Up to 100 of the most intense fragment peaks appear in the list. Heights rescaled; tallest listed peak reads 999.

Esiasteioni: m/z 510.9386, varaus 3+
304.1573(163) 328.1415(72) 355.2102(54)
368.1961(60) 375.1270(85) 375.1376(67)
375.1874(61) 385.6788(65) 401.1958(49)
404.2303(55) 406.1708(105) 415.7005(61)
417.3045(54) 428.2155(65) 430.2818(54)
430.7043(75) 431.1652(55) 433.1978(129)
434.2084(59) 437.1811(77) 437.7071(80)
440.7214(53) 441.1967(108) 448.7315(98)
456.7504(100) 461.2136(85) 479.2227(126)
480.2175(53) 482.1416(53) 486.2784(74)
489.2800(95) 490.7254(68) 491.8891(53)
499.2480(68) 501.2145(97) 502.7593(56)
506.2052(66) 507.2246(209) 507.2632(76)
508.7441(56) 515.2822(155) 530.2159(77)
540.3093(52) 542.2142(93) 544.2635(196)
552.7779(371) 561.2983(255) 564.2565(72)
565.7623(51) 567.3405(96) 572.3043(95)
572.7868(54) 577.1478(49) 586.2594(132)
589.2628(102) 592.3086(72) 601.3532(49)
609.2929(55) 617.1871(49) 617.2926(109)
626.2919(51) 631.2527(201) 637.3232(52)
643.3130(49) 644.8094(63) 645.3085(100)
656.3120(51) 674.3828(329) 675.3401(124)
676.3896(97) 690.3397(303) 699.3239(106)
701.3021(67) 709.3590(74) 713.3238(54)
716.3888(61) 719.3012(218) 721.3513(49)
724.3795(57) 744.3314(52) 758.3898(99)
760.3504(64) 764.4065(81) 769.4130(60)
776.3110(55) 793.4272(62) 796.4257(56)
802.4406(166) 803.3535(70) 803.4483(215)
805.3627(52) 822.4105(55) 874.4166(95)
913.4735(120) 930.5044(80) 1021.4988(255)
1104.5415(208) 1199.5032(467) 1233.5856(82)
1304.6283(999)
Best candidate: LIAEC[+71.0371]QQLKEER
Match confidence: very high
Alternatives: none close
Modified residues: propionamide on C5 | Formula: C64H111N19O22S | Monoisotopic mass: 1529.7872 Da | Precursor error: +4.4 ppm | Bonds covered: 10 of 11 | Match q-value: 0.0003 | From protein: Serine/threonine-protein kinase SIK3 (SIK3, Q9Y2K2) | Location: 329-340 | Taxon: Homo sapiens | Residues the ladder does not order: E11-R12
Marked peaks: y10 at 1304.63; y8 2+ at 552.78; y5 at 674.38; y4 at 561.30; y8 at 1104.54; y4-NH3 at 544.26; y6 at 802.44; y2 at 304.16; y3 at 433.20; y7-NH3 at 913.47; y9 2+ at 617.29; y7-H2O 2+ at 456.75; y9 at 1233.59; y7 at 930.50; y11 2+ at 709.36

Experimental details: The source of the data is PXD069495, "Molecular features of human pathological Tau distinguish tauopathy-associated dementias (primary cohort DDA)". The sample originates from Homo sapiens. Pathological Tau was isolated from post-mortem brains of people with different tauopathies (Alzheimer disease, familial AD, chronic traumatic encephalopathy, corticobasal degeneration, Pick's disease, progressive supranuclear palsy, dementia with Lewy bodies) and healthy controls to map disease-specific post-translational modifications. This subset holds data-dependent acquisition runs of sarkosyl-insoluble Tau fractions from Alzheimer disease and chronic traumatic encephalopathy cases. Conditions of this sample: material: cerebral cortex; clinical group: Alzheimer disease; extract: sarkosyl-insoluble fraction. The protease here was trypsin. The instrument in this experiment was timsTOF Pro.